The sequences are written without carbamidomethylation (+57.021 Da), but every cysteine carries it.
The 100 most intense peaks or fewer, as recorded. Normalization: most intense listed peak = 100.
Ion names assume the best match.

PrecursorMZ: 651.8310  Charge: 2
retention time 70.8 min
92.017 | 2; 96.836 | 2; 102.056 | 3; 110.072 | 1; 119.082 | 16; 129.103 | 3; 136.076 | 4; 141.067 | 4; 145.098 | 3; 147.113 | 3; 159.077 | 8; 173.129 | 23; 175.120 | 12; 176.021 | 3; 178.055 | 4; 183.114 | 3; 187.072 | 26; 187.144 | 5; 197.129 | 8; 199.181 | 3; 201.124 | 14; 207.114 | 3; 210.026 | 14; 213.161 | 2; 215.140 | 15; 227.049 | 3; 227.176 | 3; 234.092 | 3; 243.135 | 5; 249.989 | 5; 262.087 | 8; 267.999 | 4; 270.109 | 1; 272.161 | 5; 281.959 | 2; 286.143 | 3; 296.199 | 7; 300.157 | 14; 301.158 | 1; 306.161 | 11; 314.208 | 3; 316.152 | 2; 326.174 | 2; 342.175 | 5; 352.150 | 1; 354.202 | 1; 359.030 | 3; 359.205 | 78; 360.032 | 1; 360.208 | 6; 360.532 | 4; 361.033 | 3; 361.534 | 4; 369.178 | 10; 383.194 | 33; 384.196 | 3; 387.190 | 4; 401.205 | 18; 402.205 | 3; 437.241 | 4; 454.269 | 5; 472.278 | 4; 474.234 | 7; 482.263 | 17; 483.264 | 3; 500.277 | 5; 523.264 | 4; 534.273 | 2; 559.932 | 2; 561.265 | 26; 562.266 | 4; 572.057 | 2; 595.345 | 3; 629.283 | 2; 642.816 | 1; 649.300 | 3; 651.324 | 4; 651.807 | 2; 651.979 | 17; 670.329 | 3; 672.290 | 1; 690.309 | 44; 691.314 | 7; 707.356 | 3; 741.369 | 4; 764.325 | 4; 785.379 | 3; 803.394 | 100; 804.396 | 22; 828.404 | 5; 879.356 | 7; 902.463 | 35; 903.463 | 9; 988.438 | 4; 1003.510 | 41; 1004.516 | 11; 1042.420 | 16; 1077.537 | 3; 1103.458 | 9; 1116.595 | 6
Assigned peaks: y1 +R 175.120 | y3 +PS 359.205 | y4 +D 474.234 | y5 +S 561.265 | y6 +E 690.309 | y7 +L 803.394 | y8 +V 902.463 | y9 +T 1003.510 | y10 +I 1116.595 | b2 +GE 187.072 | b3 +I 300.157 | b4 +T 401.205 | b5 +V 500.277 | y3-NH3 342.175 | y7-H2O 785.379 | b4-H2O 383.194 | b5-H2O 482.263 | b6-H2O 595.345 | a2 159.077 | a3 272.161 | a5 472.278 | IT-CO internal 187.144 | IT-H2O internal 197.129 | VL internal 213.161 | IT internal 215.140 | EI internal 243.135 | ITV-H2O internal 296.199 | ITV internal 314.208 | imm E 102.056 | b3 13C 301.158 | y3 13C 360.208 | b4-H2O 13C 384.196 | b4 13C 402.205 | b5-H2O 13C 483.264 | y5 13C 562.266 | y6 13C 691.314 | y7 13C 804.396 | y8 13C 903.463 | y9 13C 1004.516
Rank 1: GEITVLESDPSR
ID confidence: confident
Modifications: none; Molecular formula: C54H91N15O22; Monoisotopic mass: 1301.6463 Da; Precursor mass error: +0.9 ppm; Share of listed intensity explained: 68%; Bonds covered: 9 of 11; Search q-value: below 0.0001; Measured neutral mass: 1301.647 Da; Order not fixed by the main ion series: G1-E2, P10-S11
Likely also present: SIDCSAFGYQR (2+), giving b2 201.124 | b3 316.152 | y4 523.264 | y6 741.369 | y7 828.404 | y8 988.438 | y9 1103.458

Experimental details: The proteins had been digested by trypsin. Mass spectrometer used: Q Exactive.